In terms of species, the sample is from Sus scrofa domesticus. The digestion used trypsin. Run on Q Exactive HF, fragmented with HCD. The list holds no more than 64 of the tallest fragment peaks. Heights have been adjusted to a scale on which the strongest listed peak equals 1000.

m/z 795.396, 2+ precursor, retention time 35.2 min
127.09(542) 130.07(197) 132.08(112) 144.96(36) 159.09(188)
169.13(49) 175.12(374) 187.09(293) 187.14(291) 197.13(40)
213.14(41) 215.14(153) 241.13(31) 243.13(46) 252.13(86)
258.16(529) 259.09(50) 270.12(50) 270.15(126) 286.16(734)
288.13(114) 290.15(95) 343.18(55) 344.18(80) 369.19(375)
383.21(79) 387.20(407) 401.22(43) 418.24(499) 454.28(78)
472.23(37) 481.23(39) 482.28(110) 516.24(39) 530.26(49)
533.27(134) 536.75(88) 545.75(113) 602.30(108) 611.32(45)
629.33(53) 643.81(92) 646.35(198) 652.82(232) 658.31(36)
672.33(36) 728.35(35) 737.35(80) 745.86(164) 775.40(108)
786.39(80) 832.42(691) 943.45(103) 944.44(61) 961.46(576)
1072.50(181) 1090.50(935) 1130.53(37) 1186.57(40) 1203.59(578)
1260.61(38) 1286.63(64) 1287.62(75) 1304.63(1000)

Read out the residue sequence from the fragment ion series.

A precursor at m/z 795.396 with charge 2+ means a neutral mass of 1588.777 Da.

The y-ion series, read from the C-terminus, with a start of 19.018 (water plus a proton):
y1 175.12: +156.10 = R
y2 290.15: +115.03 = D
y3 418.24: +128.09 = K
y4 533.27: +115.03 = D
y5 646.35: +113.08 = L/I
y6 775.40: +129.05 = E
y7 832.42: +57.02 = G
y8 961.46: +129.04 = E
y9 1090.50: +129.04 = E
y10 1203.59: +113.09 = L/I
y11 1304.63: +101.04 = T
Remainder from the last y ion to MH+: 285.15 = a gap that may be E + R, or V + W (this step gives no order)

b series, N-terminal end first, starting from the mass of a proton (1.007):
b2 286.16: +285.15 = a gap that may be E + R, or V + W (this step gives no order)
b3 387.20: +101.04 = T
b5 629.33: +242.13 = a gap that may be E + L/I, or K + N (this step gives no order)
b(n) 944.44: +315.11 = a gap that may be E + W (this step gives no order)

That gives [285.15]TLEEGELDKDR; these steps do not settle the rest. Mass does not tell L from I, so L stands for either.

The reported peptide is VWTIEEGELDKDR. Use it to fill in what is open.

285.15 = VW (calculated 285.148)
Calculated mass 1588.773 Da; observed 1588.777 Da.

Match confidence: very strong
Labelled peaks:
- y1+, 175.12
- y2+, 290.15
- y3+, 418.24
- y4+, 533.27
- y5+, 646.35
- y6+, 775.40
- y7+, 832.42
- y8+, 961.46
- y8++, 481.23
- y9+, 1090.50
- y9++, 545.75
- y10+, 1203.59
- y10++, 602.30
- y11+, 1304.63
- y11++, 652.82
- y12++, 745.86
- b2+, 286.16
- b3+, 387.20
- b5+, 629.33
- b8+, 944.44
- y3-NH3+, 401.22
- y4-NH3+, 516.24
- y8-H2O+, 943.45
- y8-H2O++, 472.23
- y9-H2O+, 1072.50
- y9-H2O++, 536.75
- y11-H2O+, 1286.63
- y11-H2O++, 643.81
- y12-NH3++, 737.35
- b3-H2O+, 369.19
- b4-H2O+, 482.28
- b5-H2O+, 611.32
- a2+, 258.16
- prec-H2O++, 786.39
- int TI-CO, 187.14
- int TI-H2O, 197.13
- int TI, 215.14
- int IE, 243.13
- int EE, 259.09
- int WT-H2O, 270.12
- int WT, 288.13
- int TIE, 344.18
- int WTIE, 530.26
- imm W, 159.09
- y11-H2O+ isotope, 1287.62